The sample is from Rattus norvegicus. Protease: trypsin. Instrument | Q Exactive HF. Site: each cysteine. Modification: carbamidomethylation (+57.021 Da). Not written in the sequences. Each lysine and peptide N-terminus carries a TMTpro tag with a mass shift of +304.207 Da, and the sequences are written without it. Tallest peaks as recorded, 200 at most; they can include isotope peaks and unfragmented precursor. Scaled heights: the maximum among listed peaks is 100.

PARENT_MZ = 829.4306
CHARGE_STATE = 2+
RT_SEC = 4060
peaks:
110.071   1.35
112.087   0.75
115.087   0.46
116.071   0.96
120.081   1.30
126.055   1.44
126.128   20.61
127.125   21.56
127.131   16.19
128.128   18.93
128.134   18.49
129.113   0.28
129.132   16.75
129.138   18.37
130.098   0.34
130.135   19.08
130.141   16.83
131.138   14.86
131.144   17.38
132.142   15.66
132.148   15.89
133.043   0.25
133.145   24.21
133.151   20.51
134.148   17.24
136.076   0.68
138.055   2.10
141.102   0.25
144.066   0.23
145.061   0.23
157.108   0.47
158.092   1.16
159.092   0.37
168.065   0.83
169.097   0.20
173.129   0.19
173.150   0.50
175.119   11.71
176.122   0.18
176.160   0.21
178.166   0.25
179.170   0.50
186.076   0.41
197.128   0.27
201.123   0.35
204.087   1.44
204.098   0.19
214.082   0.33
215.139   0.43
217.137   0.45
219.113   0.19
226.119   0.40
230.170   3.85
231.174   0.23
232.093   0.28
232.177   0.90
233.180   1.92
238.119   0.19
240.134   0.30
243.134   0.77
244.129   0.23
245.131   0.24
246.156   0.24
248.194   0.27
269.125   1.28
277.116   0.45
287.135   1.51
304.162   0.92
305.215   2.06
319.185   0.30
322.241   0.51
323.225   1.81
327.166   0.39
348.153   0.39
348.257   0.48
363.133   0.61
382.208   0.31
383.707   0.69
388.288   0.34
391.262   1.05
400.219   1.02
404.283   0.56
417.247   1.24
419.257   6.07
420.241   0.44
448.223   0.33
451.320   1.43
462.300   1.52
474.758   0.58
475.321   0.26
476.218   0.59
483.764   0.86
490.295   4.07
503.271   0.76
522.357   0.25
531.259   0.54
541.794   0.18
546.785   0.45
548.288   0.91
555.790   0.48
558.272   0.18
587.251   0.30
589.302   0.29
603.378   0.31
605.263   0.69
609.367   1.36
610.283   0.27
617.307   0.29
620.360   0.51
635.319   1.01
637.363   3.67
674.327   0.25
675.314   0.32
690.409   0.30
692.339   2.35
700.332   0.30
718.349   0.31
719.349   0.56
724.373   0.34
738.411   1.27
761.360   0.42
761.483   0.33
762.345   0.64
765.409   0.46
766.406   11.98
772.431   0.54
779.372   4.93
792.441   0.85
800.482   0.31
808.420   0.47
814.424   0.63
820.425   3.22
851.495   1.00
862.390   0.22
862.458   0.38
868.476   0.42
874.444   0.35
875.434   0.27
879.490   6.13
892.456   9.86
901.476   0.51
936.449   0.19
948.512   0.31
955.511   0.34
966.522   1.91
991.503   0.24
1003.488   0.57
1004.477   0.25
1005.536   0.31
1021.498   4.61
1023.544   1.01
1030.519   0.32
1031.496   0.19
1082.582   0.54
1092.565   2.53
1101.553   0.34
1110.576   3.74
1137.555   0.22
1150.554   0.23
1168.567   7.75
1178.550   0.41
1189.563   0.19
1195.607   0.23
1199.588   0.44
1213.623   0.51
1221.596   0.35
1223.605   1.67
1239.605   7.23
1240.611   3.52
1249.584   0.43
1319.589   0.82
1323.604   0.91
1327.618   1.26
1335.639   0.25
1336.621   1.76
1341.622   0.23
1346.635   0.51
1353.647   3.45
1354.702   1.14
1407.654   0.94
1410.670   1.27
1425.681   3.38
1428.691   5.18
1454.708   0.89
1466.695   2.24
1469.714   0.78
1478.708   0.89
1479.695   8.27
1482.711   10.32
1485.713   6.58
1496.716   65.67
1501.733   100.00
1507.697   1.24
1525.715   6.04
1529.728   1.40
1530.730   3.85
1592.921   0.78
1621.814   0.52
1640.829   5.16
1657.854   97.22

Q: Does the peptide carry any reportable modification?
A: No, nothing to report.

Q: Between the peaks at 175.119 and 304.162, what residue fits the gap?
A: Delta = 129.043; match: glutamate (E) (residue mass 129.043).

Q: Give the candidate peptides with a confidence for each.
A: NAFEISGSMIER
Reliability: near certain, 99%
Other possibilities: none close

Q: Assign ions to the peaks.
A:
112.09	immonium R-NH3
120.08	immonium F
126.13	reporter ion
127.13	reporter ion
127.13	reporter ion
128.13	reporter ion
128.13	reporter ion
129.11	immonium R
129.13	reporter ion
129.14	reporter ion
130.14	reporter ion
130.14	reporter ion
131.14	reporter ion
131.14	reporter ion
132.14	reporter ion
132.15	reporter ion
133.15	reporter ion
133.15	reporter ion
134.15	reporter ion
157.11	y1-H2O
158.09	y1-NH3
175.12	y1
176.12	y1 13C
214.08	int SGS-H2O
232.09	int SGS
287.14	y2-NH3
304.16	y2
305.22	whole tag
348.15	int AFE
363.13	int SGSM
391.26	a1
400.22	y3-NH3
417.25	y3
419.26	b1
462.30	a2
490.30	b2
531.26	y4-NH3
548.29	y4
609.37	a3
617.31	y5-H2O
635.32	y5
637.36	b3
674.33	y6-H2O
675.31	y6-NH3
692.34	y6
738.41	a4
761.36	y7-H2O
762.35	y7-NH3
766.41	b4
779.37	y7
820.43	prec-H2O^2
851.50	a5
862.46	b5-NH3
874.44	y8-H2O
875.43	y8-NH3
879.49	b5
892.46	y8
948.51	b6-H2O
966.52	b6
1003.49	y9-H2O
1004.48	y9-NH3
1005.54	b7-H2O
1021.50	y9
1023.54	b7
1082.58	a8
1092.57	b8-H2O
1110.58	b8
1150.55	y10-H2O
1168.57	y10
1221.60	y11-H2O
1223.61	b9-H2O
1239.61	y11
1240.61	y11 13C
1354.70	b10
1657.85	prec

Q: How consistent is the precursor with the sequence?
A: The calculated m/z is 829.4306, so the error is 0.0 ppm.

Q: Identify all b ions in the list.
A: b1, b2, b3, b4, b5, b6, b7, b8 and b10.